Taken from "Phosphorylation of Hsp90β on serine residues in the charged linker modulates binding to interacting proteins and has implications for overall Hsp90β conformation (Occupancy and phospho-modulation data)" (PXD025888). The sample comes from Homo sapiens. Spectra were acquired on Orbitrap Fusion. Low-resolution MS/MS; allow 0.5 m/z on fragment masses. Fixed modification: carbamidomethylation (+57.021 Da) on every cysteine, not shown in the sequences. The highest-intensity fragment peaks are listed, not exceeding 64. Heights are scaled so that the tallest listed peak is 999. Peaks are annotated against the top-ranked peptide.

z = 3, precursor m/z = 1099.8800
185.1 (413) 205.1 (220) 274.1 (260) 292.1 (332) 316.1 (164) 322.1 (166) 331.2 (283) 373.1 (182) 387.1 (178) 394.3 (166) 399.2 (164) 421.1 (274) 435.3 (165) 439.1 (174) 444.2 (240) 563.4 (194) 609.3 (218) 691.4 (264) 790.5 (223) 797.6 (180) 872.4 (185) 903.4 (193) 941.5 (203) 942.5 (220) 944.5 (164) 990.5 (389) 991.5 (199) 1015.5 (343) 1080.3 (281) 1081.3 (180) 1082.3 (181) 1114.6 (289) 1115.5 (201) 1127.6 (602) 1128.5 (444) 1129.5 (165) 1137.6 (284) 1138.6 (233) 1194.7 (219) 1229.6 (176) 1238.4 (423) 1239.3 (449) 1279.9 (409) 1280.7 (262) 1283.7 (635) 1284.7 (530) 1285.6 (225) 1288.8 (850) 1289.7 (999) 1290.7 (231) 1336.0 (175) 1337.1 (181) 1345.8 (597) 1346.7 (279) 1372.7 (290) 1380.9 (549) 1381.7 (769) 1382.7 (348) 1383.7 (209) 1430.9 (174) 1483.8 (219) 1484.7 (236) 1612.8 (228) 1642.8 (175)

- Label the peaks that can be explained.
  185.1 y1, 322.1 y2, 435.3 y3, 691.4 y5, 790.5 y6, 903.4 y7, 990.5 y8, 1127.6 y9, 1283.7 y11, 1483.8 y13, 872.4 y15^2+, 1015.5 y18^2+, 1194.7 y21^2+, 1238.4 y22^2+, 1288.8 y23^2+, 1380.9 y25^2+, 205.1 b2, 292.1 b3, 439.1 b4, 609.3 b6, 1484.7 b14, 274.1 b3-H2O, 421.1 b4-H2O, 991.5 y8 13C, 1128.5 y9 13C, 1284.7 y11 13C

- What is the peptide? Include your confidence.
  GFSFVAITSDDESQAMQTVGVHSIVQQLHR(+10) (secure)

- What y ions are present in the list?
  y1, y2, y3, y5, y6, y7, y8, y9, y11, y13, y15, y18, y21, y22, y23 and y25.